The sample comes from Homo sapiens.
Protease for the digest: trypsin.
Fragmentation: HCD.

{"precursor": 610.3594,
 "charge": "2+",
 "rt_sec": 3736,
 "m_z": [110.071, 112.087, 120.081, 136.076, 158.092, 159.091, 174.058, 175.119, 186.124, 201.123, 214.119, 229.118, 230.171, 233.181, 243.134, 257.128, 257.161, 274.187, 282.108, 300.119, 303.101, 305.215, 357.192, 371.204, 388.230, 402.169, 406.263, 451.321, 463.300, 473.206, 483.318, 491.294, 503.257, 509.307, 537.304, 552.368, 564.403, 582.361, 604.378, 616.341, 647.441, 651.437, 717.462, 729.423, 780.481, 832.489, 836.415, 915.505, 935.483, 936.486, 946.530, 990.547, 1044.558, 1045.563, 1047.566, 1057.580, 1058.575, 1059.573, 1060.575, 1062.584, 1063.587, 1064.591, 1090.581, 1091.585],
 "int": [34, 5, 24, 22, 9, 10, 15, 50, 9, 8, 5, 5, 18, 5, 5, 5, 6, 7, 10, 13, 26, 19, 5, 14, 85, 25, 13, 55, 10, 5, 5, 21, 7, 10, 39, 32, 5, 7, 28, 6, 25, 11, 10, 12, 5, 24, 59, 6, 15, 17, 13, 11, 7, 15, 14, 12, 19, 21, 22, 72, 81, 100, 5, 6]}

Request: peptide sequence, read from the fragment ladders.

Since the precursor at m/z 610.3594 has charge 2+, its neutral mass is 1218.704 Da.

In the y series, reading runs from the C-terminus and begins at water plus a proton (19.018):
y1 175.119: +156.101 = R
y2 274.187: +99.068 = V
y3 388.230: +114.043 = N
y4 503.257: +115.027 = D
y5 616.341: +113.084 = L/I
y6 729.423: +113.082 = L/I
Remaining mass between the last y ion and MH+: 490.29 = W with the terminal +304.21

b ions in order from the N-terminus, measured from a proton (1.007):
b1 491.294: +490.287 = W with the terminal +304.21
b2 604.378: +113.084 = L/I
b3 717.462: +113.084 = L/I
b4 832.489: +115.027 = D
b5 946.530: +114.041 = N
Remainder from the last b ion to MH+ minus water: 255.17 = a gap consistent with R + V

The matching sequence is [TMTpro]-WLLDNVR, which has a calculated mass of 1218.705 Da. The mass differences alone cannot distinguish L from I.

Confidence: very high, 99%
Peak labels:
imm(R-NH3): 112.087
y1-NH3: 158.092
imm(W): 159.091
y1: 175.119
y2-NH3: 257.161
y2: 274.187
cleaved tag: 305.215
y3-NH3: 371.204
y3: 388.230
a1: 463.300
b1: 491.294
y4: 503.257
b2: 604.378
y5: 616.341
b3: 717.462
y6: 729.423
b4: 832.489
b5: 946.530